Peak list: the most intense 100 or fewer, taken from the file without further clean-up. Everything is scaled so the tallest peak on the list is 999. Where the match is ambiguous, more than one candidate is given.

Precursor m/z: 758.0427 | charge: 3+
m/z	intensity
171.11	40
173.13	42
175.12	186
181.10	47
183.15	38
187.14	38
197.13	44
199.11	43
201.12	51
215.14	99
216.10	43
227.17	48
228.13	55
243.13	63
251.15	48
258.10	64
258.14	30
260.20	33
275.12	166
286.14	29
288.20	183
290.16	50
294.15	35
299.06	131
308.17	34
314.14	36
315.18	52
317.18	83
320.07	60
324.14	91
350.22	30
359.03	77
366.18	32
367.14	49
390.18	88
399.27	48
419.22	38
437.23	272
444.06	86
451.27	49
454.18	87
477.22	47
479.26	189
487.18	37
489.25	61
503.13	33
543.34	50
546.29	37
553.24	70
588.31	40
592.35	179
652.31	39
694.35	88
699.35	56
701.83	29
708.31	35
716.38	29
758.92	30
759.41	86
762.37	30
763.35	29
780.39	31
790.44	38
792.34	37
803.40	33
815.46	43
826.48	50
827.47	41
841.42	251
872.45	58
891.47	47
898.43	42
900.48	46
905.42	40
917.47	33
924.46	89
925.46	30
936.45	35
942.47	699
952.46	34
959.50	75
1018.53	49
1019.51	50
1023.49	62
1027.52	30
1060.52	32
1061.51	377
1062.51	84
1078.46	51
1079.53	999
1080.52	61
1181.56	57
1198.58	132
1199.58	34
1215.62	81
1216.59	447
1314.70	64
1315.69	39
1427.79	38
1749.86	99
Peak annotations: 294.15 = y(2) +M[Oxidation]K | 454.18 = y(3) +C[Carbamidomethyl] | 553.24 = y(4) +V | 652.31 = y(5) +V | 780.39 = y(6) +Q | 936.45 = y(8) +GV | 1023.49 = y(9) +S | 243.13 = b(2) +IE | 479.26 = b(4) +VH | 592.35 = b(5) +I | 790.44 = b(7) +PT | 390.18 = y(3)-CH4SO | 588.31 = y(5)-CH4SO | 763.35 = y(6)-NH3 | 959.50 = y(9)-CH4SO | 215.14 = a(2)
Best hit: IEVHIPTPM[Oxidation]NTSGVQVVC[Carbamidomethyl]M[Oxidation]K (highly likely, 90%)
Formula: C96H162N26O31S3 | Calculated mass: 2271.1061 Da | Backbone bonds with an ion: 11 of 19 | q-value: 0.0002 | Order taken from the database: I1-E2, V3-H4, P6-T7, P8-T11, G13-V14, M19-K20

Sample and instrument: Origin (species): Schistosoma mansoni. The sample: material: male posterior third (back end); time: adult, 45 days after mouse infection; sex: male. Protease used: trypsin.